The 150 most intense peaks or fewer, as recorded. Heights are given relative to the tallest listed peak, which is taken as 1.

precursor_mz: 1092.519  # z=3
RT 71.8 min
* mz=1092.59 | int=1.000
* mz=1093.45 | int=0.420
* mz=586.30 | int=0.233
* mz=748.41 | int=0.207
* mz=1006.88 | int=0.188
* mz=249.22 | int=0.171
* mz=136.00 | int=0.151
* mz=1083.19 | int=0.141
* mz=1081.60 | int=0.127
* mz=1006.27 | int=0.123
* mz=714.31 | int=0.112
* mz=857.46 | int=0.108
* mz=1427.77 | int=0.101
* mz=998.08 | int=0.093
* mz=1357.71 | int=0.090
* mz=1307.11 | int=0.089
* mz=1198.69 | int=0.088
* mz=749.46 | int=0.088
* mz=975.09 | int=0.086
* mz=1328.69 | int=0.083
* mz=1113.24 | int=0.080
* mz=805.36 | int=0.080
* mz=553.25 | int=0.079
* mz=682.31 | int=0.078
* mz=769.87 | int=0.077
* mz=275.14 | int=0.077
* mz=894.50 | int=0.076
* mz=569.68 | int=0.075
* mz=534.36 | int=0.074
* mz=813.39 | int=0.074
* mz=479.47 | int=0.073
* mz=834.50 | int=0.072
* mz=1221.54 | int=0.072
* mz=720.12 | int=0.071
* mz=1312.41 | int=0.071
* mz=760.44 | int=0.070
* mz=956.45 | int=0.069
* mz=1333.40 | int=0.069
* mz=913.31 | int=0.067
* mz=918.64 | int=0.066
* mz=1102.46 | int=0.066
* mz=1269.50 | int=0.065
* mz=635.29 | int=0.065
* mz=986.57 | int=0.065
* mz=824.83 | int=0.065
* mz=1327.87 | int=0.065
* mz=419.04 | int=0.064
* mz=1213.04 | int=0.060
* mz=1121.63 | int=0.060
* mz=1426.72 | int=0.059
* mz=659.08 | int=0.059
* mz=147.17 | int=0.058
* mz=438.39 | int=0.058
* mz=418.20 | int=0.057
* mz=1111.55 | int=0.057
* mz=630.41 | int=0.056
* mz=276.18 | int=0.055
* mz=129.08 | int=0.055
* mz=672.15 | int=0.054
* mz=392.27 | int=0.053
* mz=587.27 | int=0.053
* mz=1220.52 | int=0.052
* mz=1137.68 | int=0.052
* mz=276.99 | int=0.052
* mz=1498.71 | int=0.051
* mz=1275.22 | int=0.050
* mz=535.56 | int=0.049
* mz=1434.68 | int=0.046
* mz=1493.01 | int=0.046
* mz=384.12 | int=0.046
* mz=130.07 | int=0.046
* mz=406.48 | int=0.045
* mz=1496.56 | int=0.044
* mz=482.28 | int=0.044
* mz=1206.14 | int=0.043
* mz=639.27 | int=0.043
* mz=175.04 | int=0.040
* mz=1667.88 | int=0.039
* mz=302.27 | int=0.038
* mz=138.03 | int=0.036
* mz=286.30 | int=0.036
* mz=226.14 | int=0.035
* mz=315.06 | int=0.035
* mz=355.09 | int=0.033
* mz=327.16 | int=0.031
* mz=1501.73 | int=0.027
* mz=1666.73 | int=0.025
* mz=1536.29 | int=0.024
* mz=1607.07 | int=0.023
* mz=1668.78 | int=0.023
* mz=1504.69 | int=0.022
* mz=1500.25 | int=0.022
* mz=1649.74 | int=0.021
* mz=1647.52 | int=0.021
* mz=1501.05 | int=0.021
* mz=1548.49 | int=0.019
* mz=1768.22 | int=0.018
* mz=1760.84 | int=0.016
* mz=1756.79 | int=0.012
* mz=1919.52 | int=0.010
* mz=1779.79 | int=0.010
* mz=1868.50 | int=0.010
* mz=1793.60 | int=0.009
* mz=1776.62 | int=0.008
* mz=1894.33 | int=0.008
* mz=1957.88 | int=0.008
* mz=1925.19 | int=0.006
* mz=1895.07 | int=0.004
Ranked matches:
* YLDGLTAERTSQN[+0.9840]SELNNMQDLVEDYKK (0.55)
* YLDGLTAERTSQ[+0.9840]NSELNNMQDLVEDYKK (0.25)
* none of these (0.20)
Too few site-determining ions to place the modification firmly.
Neutral mass: 3274.535 Da
Peak assignments (best match):
129.08 y1-H2O
136.00 imm(Y)
138.03 y2 2+
147.17 y1
249.22 a2
275.14 y2
392.27 b3
438.39 y3
553.25 y4
682.31 y5
760.44 b14-H2O 2+
824.83 b15-H2O 2+
894.50 y7
913.31 y15 2+
1102.46 b10-H2O
1137.68 y9
1307.11 y22 2+
1357.71 y23 2+
1496.56 y12
1500.25 y26 2+
1666.73 b15
1779.79 b16

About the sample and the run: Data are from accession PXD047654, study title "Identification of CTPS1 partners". Sample origin: Homo sapiens. Experimental condition: strain: HEK293T; material: cells; extract: GFP-Trap immunoprecipitate, on-bead tryptic digest. The sample was digested using trypsin. Acquired on Orbitrap Fusion with HCD. Expect fragment mass errors of up to 0.5 m/z.